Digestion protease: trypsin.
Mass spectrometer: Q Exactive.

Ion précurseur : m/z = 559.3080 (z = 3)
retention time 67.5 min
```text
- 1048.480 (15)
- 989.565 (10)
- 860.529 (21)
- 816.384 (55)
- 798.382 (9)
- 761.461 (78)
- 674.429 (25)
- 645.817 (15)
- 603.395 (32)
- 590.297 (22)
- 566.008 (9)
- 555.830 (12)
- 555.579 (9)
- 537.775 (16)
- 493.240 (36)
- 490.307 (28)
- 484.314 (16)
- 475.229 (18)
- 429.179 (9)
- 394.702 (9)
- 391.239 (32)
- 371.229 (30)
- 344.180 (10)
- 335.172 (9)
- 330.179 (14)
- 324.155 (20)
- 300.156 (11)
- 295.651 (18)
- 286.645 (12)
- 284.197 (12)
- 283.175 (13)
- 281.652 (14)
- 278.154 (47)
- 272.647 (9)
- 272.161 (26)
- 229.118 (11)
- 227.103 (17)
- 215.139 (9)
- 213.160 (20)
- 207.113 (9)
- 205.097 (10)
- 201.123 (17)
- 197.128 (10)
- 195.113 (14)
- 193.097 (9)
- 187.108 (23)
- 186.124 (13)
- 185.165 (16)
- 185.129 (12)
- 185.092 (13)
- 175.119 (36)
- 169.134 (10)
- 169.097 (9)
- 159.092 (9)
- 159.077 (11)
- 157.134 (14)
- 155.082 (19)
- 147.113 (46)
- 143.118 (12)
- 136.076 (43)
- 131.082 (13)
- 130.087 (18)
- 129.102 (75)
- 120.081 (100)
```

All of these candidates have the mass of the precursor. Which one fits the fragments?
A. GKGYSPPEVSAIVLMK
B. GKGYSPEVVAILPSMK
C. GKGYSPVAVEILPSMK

Option A: GKGYSPPEVSAIVLMK. Tally of matched b and y ions: 15 for A, 6 for B and 6 for C.

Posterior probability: 99%
Labelled peaks: 761.461: y_7, 129.102: y_1-18, 816.384: b_8, 278.154: y_2, 147.113: y_1, 136.076: imm(Y), 493.240: b_5, 391.239: y_3, 603.395: y_5, 371.229: internal-VSAI, 490.307: y_4, 272.161: internal-SAI, 674.429: y_6, 187.108: internal-VS, 590.297: b_6, 860.529: y_8, 324.155: internal-PPE, 213.160: internal-IV, 475.229: b_5-18, 130.087: y_1-17, 295.651: b_6(2+), 227.103: internal-PE, 201.123: internal-EV-28, 185.165: internal-IV-28, 195.113: internal-PP, 157.134: internal-AI-28, 186.124: b_2, 131.082: internal-SA-28, 185.092: internal-SP, 284.197: internal-AIV, 286.645: b_6-18(2+), 185.129: internal-AI, 229.118: internal-EV, 159.077: internal-SA, 344.180: b_7(2+), 989.565: y_9, 335.172: b_7-18(2+), 798.382: b_8-18, 169.097: b_2-17